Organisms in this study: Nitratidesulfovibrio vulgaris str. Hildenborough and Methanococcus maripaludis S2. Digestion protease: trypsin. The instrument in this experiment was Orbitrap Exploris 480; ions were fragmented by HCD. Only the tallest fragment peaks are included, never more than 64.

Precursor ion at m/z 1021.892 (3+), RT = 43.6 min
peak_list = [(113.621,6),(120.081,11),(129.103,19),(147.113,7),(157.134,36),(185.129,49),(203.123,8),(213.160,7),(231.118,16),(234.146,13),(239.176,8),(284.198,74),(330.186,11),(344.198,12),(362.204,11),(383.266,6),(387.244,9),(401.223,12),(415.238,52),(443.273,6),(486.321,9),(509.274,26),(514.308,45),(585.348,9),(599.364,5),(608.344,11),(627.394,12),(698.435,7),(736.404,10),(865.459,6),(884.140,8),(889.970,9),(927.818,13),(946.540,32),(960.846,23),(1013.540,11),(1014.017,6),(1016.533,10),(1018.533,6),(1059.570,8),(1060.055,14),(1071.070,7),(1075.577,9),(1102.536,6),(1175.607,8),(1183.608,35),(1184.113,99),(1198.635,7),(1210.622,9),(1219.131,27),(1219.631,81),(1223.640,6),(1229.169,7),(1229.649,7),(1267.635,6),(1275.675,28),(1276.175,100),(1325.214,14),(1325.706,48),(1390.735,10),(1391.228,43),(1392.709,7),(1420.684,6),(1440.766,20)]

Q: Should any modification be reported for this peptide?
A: No, none.

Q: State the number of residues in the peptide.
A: It has 26 residues.

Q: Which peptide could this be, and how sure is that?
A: AIVMVIAPEKFRDEELFEPLQVFQSK [secure, 99%]

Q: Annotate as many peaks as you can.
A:
284.198: b3
415.238: b4
185.129: b2
514.308: b5
157.134: a2
1183.608: y19^2
946.540: y8
1275.675: y21^2
1219.131: y20^2
509.274: y4
129.103: y1-H2O
231.118: VM internal
1325.214: y22^2
234.146: y2
627.394: b6
344.198: y3-H2O
608.344: y5
120.081: F immonium
362.204: y3
330.186: VMV internal
1390.735: y23^2
736.404: y6
387.244: a4
1075.577: y9
1210.622: y20-NH3^2
1059.570: b18^2
203.123: VM-CO internal
698.435: b7
147.113: y1
213.160: IV internal
443.273: IVMV internal

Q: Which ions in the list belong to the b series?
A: b2, b3, b4, b5, b6, b7 and b18.

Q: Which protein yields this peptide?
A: DJ-1/PfpI domain-containing protein (MMP0559, Q6LZR5, Methanococcus maripaludis), residues 3 to 28.

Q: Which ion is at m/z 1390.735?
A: m/z 1390.735, ion y23^2, the last 23 residues (MVIAPEKFRDEELFEPLQVFQSK), charge 2+.